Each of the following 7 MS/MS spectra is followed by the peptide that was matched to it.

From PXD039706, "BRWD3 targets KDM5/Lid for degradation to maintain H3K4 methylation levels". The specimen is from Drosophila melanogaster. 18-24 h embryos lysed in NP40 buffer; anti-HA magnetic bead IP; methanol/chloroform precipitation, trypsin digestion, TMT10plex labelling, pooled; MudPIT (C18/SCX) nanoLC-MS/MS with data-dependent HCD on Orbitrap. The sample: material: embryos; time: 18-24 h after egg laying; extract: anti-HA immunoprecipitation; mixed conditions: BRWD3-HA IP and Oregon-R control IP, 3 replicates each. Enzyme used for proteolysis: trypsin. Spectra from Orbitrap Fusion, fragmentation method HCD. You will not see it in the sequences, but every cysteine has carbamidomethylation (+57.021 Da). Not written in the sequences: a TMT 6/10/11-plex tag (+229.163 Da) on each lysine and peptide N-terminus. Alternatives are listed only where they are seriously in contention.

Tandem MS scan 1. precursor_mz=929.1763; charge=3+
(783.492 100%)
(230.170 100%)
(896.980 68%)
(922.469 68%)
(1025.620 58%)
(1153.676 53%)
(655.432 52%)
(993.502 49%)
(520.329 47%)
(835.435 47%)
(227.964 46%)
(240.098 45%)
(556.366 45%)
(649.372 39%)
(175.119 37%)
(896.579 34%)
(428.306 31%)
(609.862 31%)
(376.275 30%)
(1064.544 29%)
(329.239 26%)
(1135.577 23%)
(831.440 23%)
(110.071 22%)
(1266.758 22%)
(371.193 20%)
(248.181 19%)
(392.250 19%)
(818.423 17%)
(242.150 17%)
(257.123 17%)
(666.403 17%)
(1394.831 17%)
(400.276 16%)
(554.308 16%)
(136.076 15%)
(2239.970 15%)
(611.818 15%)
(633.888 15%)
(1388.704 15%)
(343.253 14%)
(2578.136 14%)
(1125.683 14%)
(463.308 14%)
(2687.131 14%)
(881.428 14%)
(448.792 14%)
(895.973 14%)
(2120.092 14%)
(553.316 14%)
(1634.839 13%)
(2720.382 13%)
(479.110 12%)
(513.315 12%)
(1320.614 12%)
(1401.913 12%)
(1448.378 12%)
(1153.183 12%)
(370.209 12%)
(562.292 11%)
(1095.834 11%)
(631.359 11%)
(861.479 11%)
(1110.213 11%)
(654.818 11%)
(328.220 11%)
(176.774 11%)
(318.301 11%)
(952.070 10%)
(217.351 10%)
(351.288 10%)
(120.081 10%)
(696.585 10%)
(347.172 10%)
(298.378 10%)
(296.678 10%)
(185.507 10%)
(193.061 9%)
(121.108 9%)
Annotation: {"y1 +K": 376.28, "y2 +S": 463.31, "y3 +G": 520.33, "y4 +E": 649.37, "y6 +GE": 835.44, "y7 +S": 922.47, "y8 +A": 993.50, "y9 +A": 1064.54, "y10 +A": 1135.58, "b1 +V": 329.24, "b2 +V": 428.31, "b3 +Q": 556.37, "b4 +V": 655.43, "b5 +Q": 783.49, "b6 +L": 896.58, "b7 +E": 1025.62, "b8 +Q": 1153.68, "b9 +L": 1266.76, "b10 +Q": 1394.83, "y4-H2O": 631.36, "a8": 1125.68, "internal-QL": 242.15, "internal-QQ": 257.12, "internal-QLQ": 370.21, "internal-QLE": 371.19, "whole tag": 230.17}
Interpretation: VVQVQLEQLQQQAAASGEEGSK
Match confidence: 0.99
Lower-ranked matches: none found
Formula: C113[13C]8H203N31[15N]2O41
Protein: Restin homolog (CLIP-190, Q9VJE5)
Species: Drosophila melanogaster
Neutral mass: 2784.507 Da
Stretches of unproven order: G17-E18

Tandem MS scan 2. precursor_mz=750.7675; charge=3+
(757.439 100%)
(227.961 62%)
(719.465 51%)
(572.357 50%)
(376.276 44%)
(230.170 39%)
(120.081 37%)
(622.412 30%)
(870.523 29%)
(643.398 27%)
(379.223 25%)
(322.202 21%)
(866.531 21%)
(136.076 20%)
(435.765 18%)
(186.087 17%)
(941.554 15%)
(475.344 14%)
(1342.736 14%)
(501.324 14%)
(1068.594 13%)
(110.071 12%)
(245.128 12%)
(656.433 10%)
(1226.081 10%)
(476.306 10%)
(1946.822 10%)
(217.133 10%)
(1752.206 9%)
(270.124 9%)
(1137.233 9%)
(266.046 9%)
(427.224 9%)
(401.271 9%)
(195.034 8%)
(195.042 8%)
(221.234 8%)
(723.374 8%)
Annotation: {"y1 +K": 376.28, "y2 +V": 475.34, "y3 +F": 622.41, "y4 +P": 719.47, "y5 +F": 866.53, "y7 +SD": 1068.59, "b3 +SAL": 501.32, "b4 +A": 572.36, "b5 +A": 643.40, "b6 +N": 757.44, "b7 +L": 870.52, "b8 +A": 941.55, "internal-AN": 186.09, "internal-FP-CO": 217.13, "internal-FP": 245.13, "F immonium": 120.08, "whole tag": 230.17}
Interpretation: SALAANLAQLSDFPFVK
Match confidence: 0.99
Lower-ranked matches: none found
Formula: C99[13C]8H170N22[15N]2O28
Protein: Vesicle-fusing ATPase 2 (Nsf2, P54351)
Species: Drosophila melanogaster
Neutral mass: 2249.281 Da
Stretches of unproven order: S1-L3, Q9-L10, S11-D12

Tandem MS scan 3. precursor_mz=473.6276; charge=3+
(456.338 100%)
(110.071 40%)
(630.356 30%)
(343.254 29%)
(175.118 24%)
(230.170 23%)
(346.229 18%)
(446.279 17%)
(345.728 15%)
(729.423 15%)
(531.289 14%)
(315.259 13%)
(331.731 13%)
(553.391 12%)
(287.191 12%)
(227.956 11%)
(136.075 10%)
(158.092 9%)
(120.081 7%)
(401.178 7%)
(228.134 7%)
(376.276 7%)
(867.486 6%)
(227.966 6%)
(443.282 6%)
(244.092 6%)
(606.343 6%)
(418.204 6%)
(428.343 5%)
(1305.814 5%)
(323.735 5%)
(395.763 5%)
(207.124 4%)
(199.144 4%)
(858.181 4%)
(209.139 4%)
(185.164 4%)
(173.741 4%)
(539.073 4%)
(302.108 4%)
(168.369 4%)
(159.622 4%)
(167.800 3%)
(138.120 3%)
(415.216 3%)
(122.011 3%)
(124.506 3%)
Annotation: {"y1 +R": 175.12, "y3 +NE": 418.20, "y4 +L": 531.29, "y5 +V": 630.36, "y6 +V": 729.42, "b1 +I": 343.25, "b2 +L": 456.34, "b3 +P": 553.39, "b4²⁺ +H": 345.73, "y1-NH3": 158.09, "y3-NH3": 401.18, "a1": 315.26, "a2": 428.34, "internal-VV": 199.14, "internal-LN": 228.13, "internal-NE": 244.09, "H immonium": 110.07, "whole tag": 230.17}
Interpretation: ILPHVVLNER
Match confidence: 0.99
Lower-ranked matches: none found
Formula: C62[13C]4H112N17[15N]O16
Protein: Protein clueless (clu, A1ZAB5)
Species: Drosophila melanogaster
Neutral mass: 1417.861 Da
Stretches of unproven order: N8-E9

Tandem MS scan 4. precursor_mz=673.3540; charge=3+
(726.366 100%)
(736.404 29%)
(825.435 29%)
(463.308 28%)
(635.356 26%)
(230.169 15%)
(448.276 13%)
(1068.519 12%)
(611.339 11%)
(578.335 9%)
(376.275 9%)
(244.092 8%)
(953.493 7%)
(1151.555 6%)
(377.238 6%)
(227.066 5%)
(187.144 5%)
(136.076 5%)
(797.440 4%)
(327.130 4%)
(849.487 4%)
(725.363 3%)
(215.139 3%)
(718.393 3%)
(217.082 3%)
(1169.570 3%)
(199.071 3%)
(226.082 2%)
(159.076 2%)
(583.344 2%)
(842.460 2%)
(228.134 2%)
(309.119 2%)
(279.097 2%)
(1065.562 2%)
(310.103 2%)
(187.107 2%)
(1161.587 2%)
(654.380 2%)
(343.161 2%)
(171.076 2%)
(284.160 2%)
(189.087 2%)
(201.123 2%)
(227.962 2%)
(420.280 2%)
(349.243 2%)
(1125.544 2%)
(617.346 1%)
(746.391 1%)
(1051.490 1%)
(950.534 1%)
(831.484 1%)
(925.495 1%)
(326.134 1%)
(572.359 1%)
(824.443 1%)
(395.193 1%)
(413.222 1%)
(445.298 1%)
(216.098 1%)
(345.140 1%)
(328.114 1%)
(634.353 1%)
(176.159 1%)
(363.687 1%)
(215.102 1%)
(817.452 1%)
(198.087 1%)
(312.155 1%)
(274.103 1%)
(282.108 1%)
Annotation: {"y1 +K": 376.28, "y2 +S": 463.31, "y3 +D": 578.34, "y4 +G": 635.36, "y5 +T": 736.40, "y6 +L": 849.49, "y7 +T": 950.53, "y8 +D": 1065.56, "b1 +F": 377.24, "b2 +A": 448.28, "b3 +Y": 611.34, "b4 +D": 726.37, "b5 +V": 825.44, "b6 +Q": 953.49, "b7 +D": 1068.52, "b8 +T": 1169.57, "y2-H2O": 445.30, "y4-H2O": 617.35, "y5-H2O": 718.39, "y6-H2O": 831.48, "b7-NH3": 1051.49, "b8-H2O": 1151.56, "a1": 349.24, "a2": 420.28, "a3": 583.34, "a5": 797.44, "a6": 925.50, "internal-TG": 159.08, "internal-DV-CO": 187.11, "internal-TL-CO": 187.14, "internal-DT-CO": 189.09, "internal-DT-H2O": 199.07, "internal-DV": 215.10, "internal-TL": 215.14, "internal-QD-CO": 216.10, "internal-DT": 217.08, "internal-VQ": 228.13, "internal-QD": 244.09, "internal-TGD": 274.10, "internal-YD": 279.10, "internal-QDT-H2O": 327.13, "internal-DVQ": 343.16, "internal-QDT": 345.14, "Y immonium": 136.08, "whole tag": 230.17}
Interpretation: FAYDVQDTLTGDSK
Match confidence: 0.99
Lower-ranked matches: none found
Formula: C84[13C]8H142N18[15N]2O30
Protein: Cuticular protein 64Ad (Cpr64Ad, Q9VZF9)
Species: Drosophila melanogaster
Neutral mass: 2017.040 Da
Stretches of unproven order: none

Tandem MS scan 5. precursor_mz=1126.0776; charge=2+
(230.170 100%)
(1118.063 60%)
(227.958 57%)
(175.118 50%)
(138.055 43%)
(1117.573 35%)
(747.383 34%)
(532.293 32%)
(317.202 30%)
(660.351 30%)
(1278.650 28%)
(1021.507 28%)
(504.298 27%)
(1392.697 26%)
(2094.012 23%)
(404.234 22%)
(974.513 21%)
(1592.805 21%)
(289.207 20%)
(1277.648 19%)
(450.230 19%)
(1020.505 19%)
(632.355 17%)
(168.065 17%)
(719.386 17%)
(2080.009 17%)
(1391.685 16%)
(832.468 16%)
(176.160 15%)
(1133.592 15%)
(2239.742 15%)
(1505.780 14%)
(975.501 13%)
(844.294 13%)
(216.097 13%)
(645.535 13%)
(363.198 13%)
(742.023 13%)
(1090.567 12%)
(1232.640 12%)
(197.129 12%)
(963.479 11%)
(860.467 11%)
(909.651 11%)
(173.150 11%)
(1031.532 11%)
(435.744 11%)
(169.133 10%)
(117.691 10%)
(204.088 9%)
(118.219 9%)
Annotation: {"y1 +R": 175.12, "y3 +ST": 363.20, "y4 +S": 450.23, "y11": 963.48, "y12 +G": 1020.51, "y13 +I": 1133.59, "y15 +GS": 1277.65, "y16 +N": 1391.69, "b1 +S": 317.20, "b2 +S": 404.23, "b3 +Q": 532.29, "b4 +Q": 660.35, "b5 +S": 747.38, "b6 +L": 860.47, "b7 +N": 974.51, "b8 +G": 1031.53, "a1": 289.21, "a3": 504.30, "a4": 632.36, "a5": 719.39, "a6": 832.47, "parent-NH3²⁺": 1117.57, "whole tag": 230.17, "y15 13C": 1278.65, "y16 13C": 1392.70}
Interpretation: SSQQSLNGSIGGGGGSVVSSTR
Match confidence: 0.99
Lower-ranked matches: none found
Formula: C87[13C]4H156N29[15N]O36
Protein: Myosin heavy chain-like, isoform B (Mhcl, Q8INC3)
Species: Drosophila melanogaster
Neutral mass: 2250.141 Da
Stretches of unproven order: G12-V18, S20-T21

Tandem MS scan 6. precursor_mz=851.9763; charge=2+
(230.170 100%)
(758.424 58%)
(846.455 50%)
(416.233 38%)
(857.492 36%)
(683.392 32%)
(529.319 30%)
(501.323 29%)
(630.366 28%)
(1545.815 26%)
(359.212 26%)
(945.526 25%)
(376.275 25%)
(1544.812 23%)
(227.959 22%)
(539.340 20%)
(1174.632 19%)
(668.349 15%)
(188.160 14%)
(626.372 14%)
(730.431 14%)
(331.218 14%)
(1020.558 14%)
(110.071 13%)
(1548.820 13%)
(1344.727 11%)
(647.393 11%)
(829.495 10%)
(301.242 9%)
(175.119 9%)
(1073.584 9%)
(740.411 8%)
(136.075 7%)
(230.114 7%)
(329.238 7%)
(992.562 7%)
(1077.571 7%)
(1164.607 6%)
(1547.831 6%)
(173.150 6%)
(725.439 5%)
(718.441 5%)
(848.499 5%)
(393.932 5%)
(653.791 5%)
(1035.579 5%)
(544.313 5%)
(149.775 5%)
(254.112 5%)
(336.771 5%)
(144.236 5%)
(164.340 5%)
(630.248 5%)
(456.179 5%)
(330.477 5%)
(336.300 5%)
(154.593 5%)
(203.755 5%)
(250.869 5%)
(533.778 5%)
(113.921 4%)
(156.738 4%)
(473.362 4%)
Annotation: {"y1 +K": 376.28, "y2 +Y": 539.34, "y3 +S": 626.37, "y4 +G": 683.39, "y5 +Y": 846.46, "y6 +V": 945.53, "y7 +Q": 1073.58, "y8 +T": 1174.63, "y10 +GI": 1344.73, "b1 +E": 359.21, "b2 +G": 416.23, "b3 +I": 529.32, "b4 +T": 630.37, "b5 +Q": 758.42, "b6 +V": 857.49, "b7 +Y": 1020.56, "b8 +G": 1077.57, "b9 +S": 1164.61, "b5-H2O": 740.41, "a1": 331.22, "a3": 501.32, "a5": 730.43, "a6": 829.50, "a7": 992.56, "internal-TQ": 230.11, "Y immonium": 136.08, "whole tag": 230.17}
Interpretation: EGITQVYGSYK
Match confidence: 0.99
Lower-ranked matches: none found
Formula: C72[13C]8H125N15[15N]2O23
Protein: Nuclear pore membrane glycoprotein 210 (Gp210, A1Z6H7)
Species: Drosophila melanogaster
Neutral mass: 1701.938 Da
Stretches of unproven order: none

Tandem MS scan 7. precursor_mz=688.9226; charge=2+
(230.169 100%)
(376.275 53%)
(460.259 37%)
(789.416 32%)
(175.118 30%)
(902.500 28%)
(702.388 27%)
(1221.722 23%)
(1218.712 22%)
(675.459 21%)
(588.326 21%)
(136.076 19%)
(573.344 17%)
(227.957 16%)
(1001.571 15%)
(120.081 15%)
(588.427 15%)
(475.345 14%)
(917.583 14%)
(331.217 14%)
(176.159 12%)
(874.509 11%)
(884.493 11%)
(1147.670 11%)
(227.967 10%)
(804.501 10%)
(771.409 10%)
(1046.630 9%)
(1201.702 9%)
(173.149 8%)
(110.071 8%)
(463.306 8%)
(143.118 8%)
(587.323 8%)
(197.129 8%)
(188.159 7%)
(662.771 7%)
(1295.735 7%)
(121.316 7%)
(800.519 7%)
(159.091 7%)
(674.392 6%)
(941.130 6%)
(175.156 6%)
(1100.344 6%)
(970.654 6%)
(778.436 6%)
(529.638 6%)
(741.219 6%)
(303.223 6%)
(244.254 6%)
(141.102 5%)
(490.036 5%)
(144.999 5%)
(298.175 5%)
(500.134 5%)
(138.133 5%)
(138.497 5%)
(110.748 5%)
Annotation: {"y1 +K": 376.28, "y2 +V": 475.35, "y3 +L": 588.43, "y4 +S": 675.46, "y5 +E": 804.50, "y6 +L": 917.58, "y7 +E": 1046.63, "b1 +T": 331.22, "b2 +E": 460.26, "b3 +L": 573.34, "b4 +E": 702.39, "b5 +S": 789.42, "b6 +L": 902.50, "b7 +V": 1001.57, "b5-H2O": 771.41, "b6-H2O": 884.49, "a1": 303.22, "a4": 674.39, "a6": 874.51, "whole tag": 230.17}
Interpretation: TELESLVK
Match confidence: 0.99
Lower-ranked matches: none found
Formula: C56[13C]8H111N11[15N]2O19
Neutral mass: 1375.831 Da
Stretches of unproven order: none